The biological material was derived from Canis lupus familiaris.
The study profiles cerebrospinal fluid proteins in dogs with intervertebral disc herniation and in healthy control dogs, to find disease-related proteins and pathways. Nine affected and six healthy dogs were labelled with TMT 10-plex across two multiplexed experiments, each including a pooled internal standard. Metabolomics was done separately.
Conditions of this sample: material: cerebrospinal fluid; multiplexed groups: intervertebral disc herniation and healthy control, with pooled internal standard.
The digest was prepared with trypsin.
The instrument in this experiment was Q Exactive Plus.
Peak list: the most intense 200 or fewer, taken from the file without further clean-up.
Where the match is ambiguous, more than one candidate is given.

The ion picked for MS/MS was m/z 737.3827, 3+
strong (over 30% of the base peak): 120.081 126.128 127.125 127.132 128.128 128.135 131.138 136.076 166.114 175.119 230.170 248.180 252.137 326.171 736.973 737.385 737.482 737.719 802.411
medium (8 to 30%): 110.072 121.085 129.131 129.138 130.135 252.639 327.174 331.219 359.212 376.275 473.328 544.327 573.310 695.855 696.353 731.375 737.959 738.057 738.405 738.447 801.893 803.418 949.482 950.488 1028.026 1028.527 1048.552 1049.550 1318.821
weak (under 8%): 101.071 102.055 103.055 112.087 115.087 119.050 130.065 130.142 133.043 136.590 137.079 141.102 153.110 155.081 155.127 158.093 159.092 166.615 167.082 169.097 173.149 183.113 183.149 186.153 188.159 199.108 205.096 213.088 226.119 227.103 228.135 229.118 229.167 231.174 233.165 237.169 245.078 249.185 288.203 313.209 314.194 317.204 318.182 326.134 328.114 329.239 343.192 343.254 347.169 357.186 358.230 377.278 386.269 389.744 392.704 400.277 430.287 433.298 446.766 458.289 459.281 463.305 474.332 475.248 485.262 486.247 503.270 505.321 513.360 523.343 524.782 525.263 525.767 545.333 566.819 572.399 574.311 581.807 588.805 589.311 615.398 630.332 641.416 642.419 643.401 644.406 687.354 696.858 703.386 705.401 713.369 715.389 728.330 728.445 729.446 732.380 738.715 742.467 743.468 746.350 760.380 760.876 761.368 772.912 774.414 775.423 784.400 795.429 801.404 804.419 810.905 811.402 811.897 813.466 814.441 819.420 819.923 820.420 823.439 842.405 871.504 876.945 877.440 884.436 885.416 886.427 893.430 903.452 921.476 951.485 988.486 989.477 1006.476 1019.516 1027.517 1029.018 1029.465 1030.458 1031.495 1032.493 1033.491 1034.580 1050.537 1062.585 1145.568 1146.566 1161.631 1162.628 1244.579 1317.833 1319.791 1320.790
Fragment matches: 101.071 immonium Q, 102.055 immonium E, 112.087 immonium R-17, 120.081 immonium F, 121.085 immonium F 13C, 126.128 reporter ion, 127.125 reporter ion, 127.132 reporter ion, 128.128 reporter ion, 128.135 reporter ion, 129.131 reporter ion, 129.138 reporter ion, 130.135 reporter ion, 130.142 reporter ion, 131.138 reporter ion, 158.093 y1-17, 166.114 y2^2+, 166.615 y2^2+ 13C, 175.119 y1, 205.096 FG internal, 228.135 VQ internal, 230.170 tag ion, 231.174 tag ion 13C, 252.137 y4^2+, 252.639 y4^2+ 13C, 313.209 y2-18, 314.194 y2-17, 318.182 AFV internal, 331.219 y2, 359.212 b1, 430.287 a2, 458.289 b2, 485.262 y4-18, 486.247 y4-17, 503.270 y4, 525.263 y9^2+, 525.767 y9^2+ 13C, 573.310 b3, 574.311 b3 13C, 581.807 y10^2+, 630.332 b4, 695.855 y12-18^2+, 696.353 y12-18^2+ 13C, 696.858 y12-18^2+ 13C2, 703.386 a5, 713.369 b5-18, 728.330 y6-18, 731.375 b5, 732.380 b5 13C, 737.385 p^3+, 737.719 p^3+ 13C, 738.057 p^3+ 13C2, 746.350 y6, 774.414 a6, 775.423 a6 13C, 784.400 b6-18, 802.411 b6, 803.418 b6 13C, 804.419 b6 13C2, 810.905 y15-17^2+, 811.402 y15-17^2+ 13C, 811.897 y15-17^2+ 13C2, 819.420 y15^2+, 819.923 y15^2+ 13C, 820.420 y15^2+ 13C2, 876.945 y16^2+, 877.440 y16^2+ 13C, 884.436 y8-18, 885.416 y8-17, 886.427 y8-17 13C, 949.482 b7, 950.488 b7 13C, 951.485 b7 13C2, 1031.495 y9-18, 1032.493 y9-17, 1033.491 y9-17 13C, 1048.552 b8, 1049.550 b8 13C, 1145.568 y10-17, 1146.566 y10-17 13C, 1161.631 b9, 1162.628 b9 13C
Possible peptides:
#1 (+229.16)-EVDGTAFVIFGVQDGDRR (confidence 0.99)
Mods: a TMT 6/10/11-plex tag on the N-terminus
Formula: C94[13C]4H153N26[15N]O31
Theoretical neutral mass: 2209.1330 Da
Mass error: -3.1 ppm
Share of listed intensity explained: 61%
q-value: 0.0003
Order taken from the database: F10-V12, Q13-D14, G15-D16